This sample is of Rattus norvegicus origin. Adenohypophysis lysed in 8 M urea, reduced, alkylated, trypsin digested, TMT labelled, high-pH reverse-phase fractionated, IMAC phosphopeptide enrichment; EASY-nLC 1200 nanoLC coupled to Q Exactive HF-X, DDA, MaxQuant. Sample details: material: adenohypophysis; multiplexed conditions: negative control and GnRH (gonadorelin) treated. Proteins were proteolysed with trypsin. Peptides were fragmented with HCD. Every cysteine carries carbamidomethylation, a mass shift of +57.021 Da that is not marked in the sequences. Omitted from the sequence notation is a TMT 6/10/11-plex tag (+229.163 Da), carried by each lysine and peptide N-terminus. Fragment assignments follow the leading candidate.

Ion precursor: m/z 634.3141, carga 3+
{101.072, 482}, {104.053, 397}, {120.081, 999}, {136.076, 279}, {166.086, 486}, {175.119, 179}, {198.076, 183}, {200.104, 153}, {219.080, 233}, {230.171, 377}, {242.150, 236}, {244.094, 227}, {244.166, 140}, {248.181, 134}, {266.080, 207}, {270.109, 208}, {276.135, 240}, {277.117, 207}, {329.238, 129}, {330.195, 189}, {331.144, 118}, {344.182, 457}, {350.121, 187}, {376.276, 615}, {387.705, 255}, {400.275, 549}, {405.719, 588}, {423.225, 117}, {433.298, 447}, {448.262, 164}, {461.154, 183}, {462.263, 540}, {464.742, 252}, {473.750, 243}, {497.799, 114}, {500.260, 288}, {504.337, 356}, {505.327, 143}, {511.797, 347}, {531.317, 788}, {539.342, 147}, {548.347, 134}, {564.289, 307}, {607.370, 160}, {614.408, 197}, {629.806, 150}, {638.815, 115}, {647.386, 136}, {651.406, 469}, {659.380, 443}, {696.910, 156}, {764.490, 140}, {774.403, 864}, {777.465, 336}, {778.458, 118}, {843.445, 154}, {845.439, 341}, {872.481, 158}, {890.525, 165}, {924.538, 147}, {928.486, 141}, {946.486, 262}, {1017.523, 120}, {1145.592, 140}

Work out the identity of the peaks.
101.072 = imm. Q, 104.053 = imm. M, 120.081 = imm. F, 166.086 = y(1), 230.171 = tag ion, 276.135 = y(2)-H2O, 277.117 = y(2)-NH3, 329.238 = b(1), 331.144 = AMQ internal, 350.121 = MAM[Oxidation] internal, 400.275 = b(2), 531.317 = b(3), 659.380 = b(4), 774.403 = b(5), 845.439 = b(6), 946.486 = b(7), 1017.523 = b(8), 1145.592 = b(9)

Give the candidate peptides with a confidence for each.
VAMQDATAQMAM[Oxidation]LQF
Confidence in the match: fairly high, 85%
Close rivals: VAMQDATAQM[Oxidation]AMLQF - very low, 15%
These differ only in where the modification sits.

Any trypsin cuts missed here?
Count: 0.

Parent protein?
Aconitate hydratase, mitochondrial (Aco2, Q9ER34), residues 96 to 110.